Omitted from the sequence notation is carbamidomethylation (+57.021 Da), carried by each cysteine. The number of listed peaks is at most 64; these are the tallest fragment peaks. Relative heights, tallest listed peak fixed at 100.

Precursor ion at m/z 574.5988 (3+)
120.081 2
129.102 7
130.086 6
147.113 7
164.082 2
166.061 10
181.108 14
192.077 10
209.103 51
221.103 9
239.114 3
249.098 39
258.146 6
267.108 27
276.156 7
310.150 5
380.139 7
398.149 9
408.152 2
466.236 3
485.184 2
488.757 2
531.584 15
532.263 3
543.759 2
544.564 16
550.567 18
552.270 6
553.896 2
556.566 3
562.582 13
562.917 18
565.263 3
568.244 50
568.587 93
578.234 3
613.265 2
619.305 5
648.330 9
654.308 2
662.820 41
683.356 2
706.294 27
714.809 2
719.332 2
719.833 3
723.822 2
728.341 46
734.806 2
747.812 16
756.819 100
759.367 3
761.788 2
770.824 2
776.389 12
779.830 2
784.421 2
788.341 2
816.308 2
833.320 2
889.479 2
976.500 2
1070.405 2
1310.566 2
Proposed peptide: EHMSSSSSLQSREEK (secure, 99%)
Modifications: none; Monoisotopic mass: 1720.7686 Da; Precursor mass error: +3.4 ppm; Protein: Histone deacetylase complex subunit SAP130 (SAP130, Q9H0E3); Residues: 78-92; Taxon: Homo sapiens; Observed mass: 1720.775 Da; Stretches of unproven order: S11-E13
Fragment matches: y1-H2O 129.102, y1-NH3 130.086, y1 147.113, a2 239.114, b2-H2O 249.098, y2-H2O 258.146, b2 267.108, y2 276.156, b3-H2O 380.139, b3 398.149, b8-H2O++ 408.152, b4 485.184, y8++ 488.757, y14+++ 531.584, precursor-H2O+++ 568.587, y11++ 619.305, y5 648.330, y12-NH3++ 654.308, y12++ 662.820, b13-H2O++ 714.809, y13-H2O++ 719.332, y13-NH3++ 719.833, b13++ 723.822, y13++ 728.341, y6-NH3 759.367, y6 776.389, b14-NH3++ 779.830, b14++ 788.341, b8 833.320, y7 889.479, y8 976.500

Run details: The origin of the sample is Homo sapiens. Experimental condition: strain: U2OS; treatment: hydroxyurea; time: 2 h; extract: His10-SUMO-2 conjugate purification (denaturing). Peptides were produced with trypsin as the protease. Fragmentation = HCD.